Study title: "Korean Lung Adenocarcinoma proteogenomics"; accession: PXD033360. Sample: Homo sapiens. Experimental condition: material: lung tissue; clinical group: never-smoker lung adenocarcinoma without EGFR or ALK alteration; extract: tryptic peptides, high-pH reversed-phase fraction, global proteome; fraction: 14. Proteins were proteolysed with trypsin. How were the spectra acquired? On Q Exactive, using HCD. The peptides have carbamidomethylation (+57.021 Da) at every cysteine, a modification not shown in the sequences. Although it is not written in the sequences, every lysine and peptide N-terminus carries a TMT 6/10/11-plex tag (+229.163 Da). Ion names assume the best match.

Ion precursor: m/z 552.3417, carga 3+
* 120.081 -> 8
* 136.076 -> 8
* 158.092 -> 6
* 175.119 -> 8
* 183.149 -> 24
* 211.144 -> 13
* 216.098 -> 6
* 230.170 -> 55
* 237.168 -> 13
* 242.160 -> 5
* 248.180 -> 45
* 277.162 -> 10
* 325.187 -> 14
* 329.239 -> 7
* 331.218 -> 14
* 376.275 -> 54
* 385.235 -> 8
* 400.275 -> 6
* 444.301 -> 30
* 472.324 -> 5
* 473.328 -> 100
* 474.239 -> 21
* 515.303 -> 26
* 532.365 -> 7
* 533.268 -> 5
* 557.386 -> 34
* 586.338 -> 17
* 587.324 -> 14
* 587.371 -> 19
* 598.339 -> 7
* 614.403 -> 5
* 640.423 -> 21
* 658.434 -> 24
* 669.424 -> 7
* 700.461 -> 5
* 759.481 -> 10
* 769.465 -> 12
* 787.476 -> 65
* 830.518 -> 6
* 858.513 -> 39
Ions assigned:
- 376.275: y1+ +K
- 473.328: y2+ +P
- 237.168: y2++
- 587.371: y3+ +N
- 700.461: y4+ +L
- 331.218: b1+ +T
- 444.301: b2+ +L
- 557.386: b3+ +L
- 658.434: b4+ +T
- 787.476: b5+ +E
- 858.513: b6+ +A
- 640.423: b4-H2O+
- 769.465: b5-H2O+
- 759.481: a5+
- 830.518: a6+
- 183.149: internal-PL-CO
- 211.144: internal-PL
- 325.187: internal-PLN
- 230.170: whole tag
Ranked matches:
1. TLLTEAPLNPK | 99%
Modifications: only the fixed ones; Precursor mass error: -2.3 ppm; Explained intensity: 70%; Bonds covered: 10 of 10; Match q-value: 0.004; Measured neutral mass: 1654.003 Da; Cleavage: one end was not made by the enzyme; Order not shown by the fragments: none